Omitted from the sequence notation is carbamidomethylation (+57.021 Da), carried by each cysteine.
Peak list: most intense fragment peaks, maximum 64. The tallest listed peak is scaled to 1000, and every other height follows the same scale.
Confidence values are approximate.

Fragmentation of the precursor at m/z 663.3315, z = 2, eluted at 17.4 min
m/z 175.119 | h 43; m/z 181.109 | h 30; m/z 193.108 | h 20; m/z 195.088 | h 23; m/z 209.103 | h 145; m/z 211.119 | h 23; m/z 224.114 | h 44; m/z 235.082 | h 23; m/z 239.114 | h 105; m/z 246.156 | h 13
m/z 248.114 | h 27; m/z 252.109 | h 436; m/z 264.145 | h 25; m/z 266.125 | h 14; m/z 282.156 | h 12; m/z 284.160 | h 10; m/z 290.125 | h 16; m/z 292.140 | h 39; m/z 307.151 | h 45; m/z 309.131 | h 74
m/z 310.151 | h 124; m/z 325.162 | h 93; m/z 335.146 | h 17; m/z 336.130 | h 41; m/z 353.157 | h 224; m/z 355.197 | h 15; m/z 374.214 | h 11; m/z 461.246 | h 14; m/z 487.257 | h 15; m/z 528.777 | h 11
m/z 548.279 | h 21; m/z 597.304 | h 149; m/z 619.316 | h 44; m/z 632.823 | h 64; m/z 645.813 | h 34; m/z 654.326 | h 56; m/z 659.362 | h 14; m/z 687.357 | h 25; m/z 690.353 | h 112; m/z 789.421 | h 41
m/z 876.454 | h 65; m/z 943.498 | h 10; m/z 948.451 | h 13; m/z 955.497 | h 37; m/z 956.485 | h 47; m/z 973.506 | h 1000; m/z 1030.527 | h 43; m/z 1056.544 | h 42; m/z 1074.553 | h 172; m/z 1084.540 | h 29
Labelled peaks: y(1) +R 175.119, y(2) +A 246.156, y(3) +Q 374.214, y(4) +S 461.246, y(5) +S 548.279, y(6) +A 619.316, y(7) +A 690.353, y(8) +V 789.421, y(9) +S 876.454, y(10) +P 973.506, y(10) 2+ 487.257, y(11) +T 1074.553, b(2) +[+43.0058]-AH 252.109, b(3) +T 353.157, y(10)-H2O 955.497, y(10)-NH3 956.485, y(11)-H2O 1056.544, y(11)-H2O 2+ 528.777, y(12)-H2O 2+ 597.304, b(3)-H2O 335.146, a(2) 224.114, a(3) 325.162, p-H2O 2+ 654.326, internal-HT-CO 211.119, internal-HT 239.114, internal-PSV 284.160, internal-PSVA 355.197
Matches:
#1 [+43.0058]-AHTPSVAASSQAR | very high
Modifications: carbamylation on the N-terminus | Mass error: +0.1 ppm | Measured neutral mass: 1324.648 Da | Residues the ladder does not order: A1-H2

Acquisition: Source species: Homo sapiens. Protein cleavage by trypsin. The technique used to fragment the peptides was HCD.